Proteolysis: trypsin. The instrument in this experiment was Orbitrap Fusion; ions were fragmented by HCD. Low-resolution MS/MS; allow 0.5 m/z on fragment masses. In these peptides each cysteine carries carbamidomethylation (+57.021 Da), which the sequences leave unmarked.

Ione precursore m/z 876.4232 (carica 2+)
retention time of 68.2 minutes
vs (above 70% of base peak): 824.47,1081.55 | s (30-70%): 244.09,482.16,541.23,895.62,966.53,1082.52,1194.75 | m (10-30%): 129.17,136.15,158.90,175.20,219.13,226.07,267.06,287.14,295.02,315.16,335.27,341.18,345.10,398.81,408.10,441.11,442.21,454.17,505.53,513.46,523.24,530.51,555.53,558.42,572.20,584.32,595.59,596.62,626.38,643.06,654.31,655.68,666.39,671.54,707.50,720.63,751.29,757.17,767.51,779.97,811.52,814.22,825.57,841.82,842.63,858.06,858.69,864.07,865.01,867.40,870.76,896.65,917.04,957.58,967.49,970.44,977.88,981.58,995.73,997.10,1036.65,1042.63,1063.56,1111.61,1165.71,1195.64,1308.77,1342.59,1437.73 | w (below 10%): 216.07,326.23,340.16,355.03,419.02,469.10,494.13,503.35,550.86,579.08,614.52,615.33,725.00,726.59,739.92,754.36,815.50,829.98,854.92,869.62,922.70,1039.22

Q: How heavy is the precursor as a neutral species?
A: Subtract 1.00728 from the m/z and multiply the result by 2: 1750.832 Da.

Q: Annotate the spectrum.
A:
175.20: y1 +R
335.27: y2 +C
482.16: y3 +F
666.39: y5 +AL
767.51: y6 +T
824.47: y7 +G
895.62: y8 +A
966.53: y9 +A
1081.55: y10 +D
1194.75: y11 +L
1308.77: y12 +N
1437.73: y13 +E
244.09: b3 +VSG
315.16: b4 +A
558.42: b6 +EN
671.54: b7 +L
226.07: b3-H2O
654.31: b7-NH3
541.23: b6-NH3 or y10++
867.40: precursor-H2O++
825.57: y7 isotope
896.65: y8 isotope
1082.52: y10 isotope
1195.64: y11 isotope

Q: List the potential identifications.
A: VSGAENLDAAGTALFCR
Match probability: 0.99

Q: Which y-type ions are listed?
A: y1, y2, y3, y5, y6, y7, y8, y9, y10, y11, y12 and y13.

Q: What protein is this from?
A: S9 family peptidase (KEC54_01255, A0AAX3WIF9), residues 201 to 217; the same sequence is also encoded elsewhere (other genes: 3).

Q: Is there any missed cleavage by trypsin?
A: Missed sites: 0.

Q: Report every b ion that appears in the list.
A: b3, b4, b6 and b7.